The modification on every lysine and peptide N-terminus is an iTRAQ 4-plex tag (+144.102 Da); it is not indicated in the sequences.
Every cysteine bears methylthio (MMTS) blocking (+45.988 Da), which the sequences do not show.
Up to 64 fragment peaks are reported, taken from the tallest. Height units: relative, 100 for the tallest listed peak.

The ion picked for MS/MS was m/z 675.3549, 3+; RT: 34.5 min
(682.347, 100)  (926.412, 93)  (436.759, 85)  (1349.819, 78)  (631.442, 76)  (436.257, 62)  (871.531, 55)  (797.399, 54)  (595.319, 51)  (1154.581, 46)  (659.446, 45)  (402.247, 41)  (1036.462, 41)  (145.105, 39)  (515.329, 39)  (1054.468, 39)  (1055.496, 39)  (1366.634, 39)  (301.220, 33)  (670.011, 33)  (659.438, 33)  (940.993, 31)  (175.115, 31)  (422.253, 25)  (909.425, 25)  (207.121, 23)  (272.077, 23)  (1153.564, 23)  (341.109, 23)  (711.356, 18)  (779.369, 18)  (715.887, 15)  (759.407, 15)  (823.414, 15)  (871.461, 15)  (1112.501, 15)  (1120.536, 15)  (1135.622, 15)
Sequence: IKEPDVQEDSSSFVR, probability 90%
Mods: only the fixed ones | Precursor error: -1.8 ppm | Intensity explained: 39% | Backbone bonds with an ion: 7 of 14 | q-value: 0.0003
Annotation:
  682.347 y(6)
  926.412 y(8)
  631.442 a(3)
  436.257 b(5)++
  595.319 y(5)
  1036.462 y(9)-H2O
  1054.468 y(9)
  659.438 b(3)
  175.115 y(1)
  1153.564 y(10)
  779.369 y(7)-H2O

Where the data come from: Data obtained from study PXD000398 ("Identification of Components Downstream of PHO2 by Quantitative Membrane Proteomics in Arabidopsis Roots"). This sample is of Arabidopsis thaliana origin. The study searched for proteins downstream of the ubiquitin-conjugating enzyme PHO2 in Arabidopsis roots. It used iTRAQ-labelled quantitative membrane proteomics, comparing wild type and the pho2 mutant under two phosphate growth conditions, with SCX-fractionated replicate sets. Sample conditions: material: root; fraction: SCX fraction 48. The digestion used trypsin. Instrument of acquisition: TripleTOF 5600.